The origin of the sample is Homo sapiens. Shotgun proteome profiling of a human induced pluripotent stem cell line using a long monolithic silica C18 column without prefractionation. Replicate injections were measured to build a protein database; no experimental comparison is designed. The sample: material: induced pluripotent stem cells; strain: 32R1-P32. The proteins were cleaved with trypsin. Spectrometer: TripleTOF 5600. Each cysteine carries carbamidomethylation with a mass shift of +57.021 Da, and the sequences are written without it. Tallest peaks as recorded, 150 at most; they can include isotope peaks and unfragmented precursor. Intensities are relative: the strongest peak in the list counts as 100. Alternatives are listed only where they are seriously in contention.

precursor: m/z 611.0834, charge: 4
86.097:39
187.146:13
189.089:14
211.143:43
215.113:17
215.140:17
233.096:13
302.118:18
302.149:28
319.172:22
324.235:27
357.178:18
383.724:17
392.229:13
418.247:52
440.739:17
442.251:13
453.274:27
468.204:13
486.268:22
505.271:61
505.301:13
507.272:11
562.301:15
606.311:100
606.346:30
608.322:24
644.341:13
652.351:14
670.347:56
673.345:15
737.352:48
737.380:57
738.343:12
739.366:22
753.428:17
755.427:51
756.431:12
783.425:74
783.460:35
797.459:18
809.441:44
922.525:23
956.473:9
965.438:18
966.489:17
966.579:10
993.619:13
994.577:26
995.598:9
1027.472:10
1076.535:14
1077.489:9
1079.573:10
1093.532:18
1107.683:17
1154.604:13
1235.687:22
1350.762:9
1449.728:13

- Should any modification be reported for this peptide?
  Modifications to report: none.

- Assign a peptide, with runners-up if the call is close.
    TLRDPSLPLLELQDIMTSVSGR (0.99)

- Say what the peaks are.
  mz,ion
86.097,Imm-L/I
187.146,a2
211.143,int LP
215.113,y2-NH3
215.140,b2
233.096,int MT
302.149,y3-NH3
319.172,y3
357.178,int LQD
418.247,y4
440.739,b8^2+
486.268,b4
505.271,y5
606.311,y6
652.351,b6-H2O
670.347,b6
737.352,y7
783.425,b7
1093.532,y10
1235.687,b11

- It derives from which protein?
  Acetyl-CoA carboxylase 1 (ACACA, Q13085), residues 888 to 909.